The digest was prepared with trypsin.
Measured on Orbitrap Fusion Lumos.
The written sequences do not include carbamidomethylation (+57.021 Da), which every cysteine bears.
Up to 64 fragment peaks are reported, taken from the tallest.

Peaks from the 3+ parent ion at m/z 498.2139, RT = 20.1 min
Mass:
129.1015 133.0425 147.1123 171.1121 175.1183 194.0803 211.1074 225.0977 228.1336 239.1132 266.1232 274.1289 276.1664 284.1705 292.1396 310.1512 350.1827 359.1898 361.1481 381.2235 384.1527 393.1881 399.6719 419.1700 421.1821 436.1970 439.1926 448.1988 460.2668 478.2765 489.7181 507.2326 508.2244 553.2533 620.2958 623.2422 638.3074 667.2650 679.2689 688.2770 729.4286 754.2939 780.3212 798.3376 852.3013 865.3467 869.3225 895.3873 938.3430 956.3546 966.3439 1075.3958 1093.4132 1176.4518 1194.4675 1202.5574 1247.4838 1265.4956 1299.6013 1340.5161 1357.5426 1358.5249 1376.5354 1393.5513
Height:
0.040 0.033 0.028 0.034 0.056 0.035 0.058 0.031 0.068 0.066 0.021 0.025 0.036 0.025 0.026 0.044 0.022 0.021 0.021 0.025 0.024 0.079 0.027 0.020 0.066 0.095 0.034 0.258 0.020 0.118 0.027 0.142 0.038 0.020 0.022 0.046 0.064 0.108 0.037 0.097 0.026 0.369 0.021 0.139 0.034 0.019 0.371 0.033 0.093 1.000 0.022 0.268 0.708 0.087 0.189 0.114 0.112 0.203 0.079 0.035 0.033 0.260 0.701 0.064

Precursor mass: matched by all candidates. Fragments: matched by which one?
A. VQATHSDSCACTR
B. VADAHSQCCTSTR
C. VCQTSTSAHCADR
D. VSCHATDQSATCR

Pick A, VQATHSDSCACTR. Matched b and y ions per candidate: 13 for A, 4 for B, 2 for C and 4 for D.

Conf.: firm, 99%
Identified fragments: 133.0425 [C(cam) immonium], 175.1183 [y1], 211.1074 [b2-NH3], 225.0977 [int(HS)], 228.1336 [b2], 239.1132 [int(TH)], 276.1664 [y2], 292.1396 [int(ATH-H2O)], 310.1512 [int(ATH)], 419.1700 [y3-NH3], 436.1970 [y3], 507.2326 [y4], 667.2650 [y5], 688.2770 [y12-H2O++], 754.2939 [y6], 852.3013 [y7-NH3], 869.3225 [y7], 938.3430 [y8-H2O], 956.3546 [y8], 1075.3958 [y9-H2O], 1093.4132 [y9], 1176.4518 [y10-H2O], 1194.4675 [y10], 1247.4838 [y11-H2O], 1265.4956 [y11], 1376.5354 [y12-NH3], 1393.5513 [y12]